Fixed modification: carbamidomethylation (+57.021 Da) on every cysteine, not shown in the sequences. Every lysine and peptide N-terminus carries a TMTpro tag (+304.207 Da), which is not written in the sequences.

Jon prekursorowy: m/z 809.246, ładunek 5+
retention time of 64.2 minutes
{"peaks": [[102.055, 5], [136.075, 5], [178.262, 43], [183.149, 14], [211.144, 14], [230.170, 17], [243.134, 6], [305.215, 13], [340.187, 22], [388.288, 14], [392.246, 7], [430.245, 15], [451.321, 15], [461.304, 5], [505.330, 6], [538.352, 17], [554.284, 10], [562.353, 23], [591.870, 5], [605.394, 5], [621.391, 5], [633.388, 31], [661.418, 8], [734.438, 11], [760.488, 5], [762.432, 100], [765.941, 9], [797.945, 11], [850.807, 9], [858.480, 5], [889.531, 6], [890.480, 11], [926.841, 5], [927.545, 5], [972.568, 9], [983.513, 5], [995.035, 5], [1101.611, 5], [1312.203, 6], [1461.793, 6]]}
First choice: SLGAEPLEVDLKESGEGQGGYAKEM[+15.9949]SK
Match confidence: very likely
Monoisotopic mass: 4041.1723 Da; Matched intensity: 73%; Cleavages seen: 12 of 26; Source protein: NAD(P) transhydrogenase, mitochondrial (Nnt, Q61941); Measured neutral mass: 4041.194 Da; Residues the ladder does not order: P6-L7, V9-S14, G15-E16, G17-Q18, G19-M25
Peaks accounted for: 762.432 b5, 633.388 b4, 562.353 b3, 340.187 int EPL, 538.352 y2, 451.321 y1, 211.144 int PL, 183.149 int PL-CO, 305.215 tag ion, 797.945 y9++, 890.480 y11++, 734.438 a5, 554.284 int PLEVD, 765.941 y9-CH4SO++, 972.568 b7, 661.418 int DLK, 392.246 b1, 505.330 b2, 243.134 int LE, 858.480 y11-CH4SO++, 1101.611 b8, 605.394 a4, 760.488 int VDLK, 102.055 imm(E), 136.075 imm(Y), 983.513 y13++, 621.391 y3-CH4SO

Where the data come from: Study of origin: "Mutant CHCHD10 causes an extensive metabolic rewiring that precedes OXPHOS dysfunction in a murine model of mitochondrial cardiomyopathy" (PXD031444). The sample under study is from Mus musculus. Recorded for this sample: material: heart. The digesting enzyme was trypsin. Note that the data were acquired on Orbitrap Fusion Lumos with HCD fragmentation.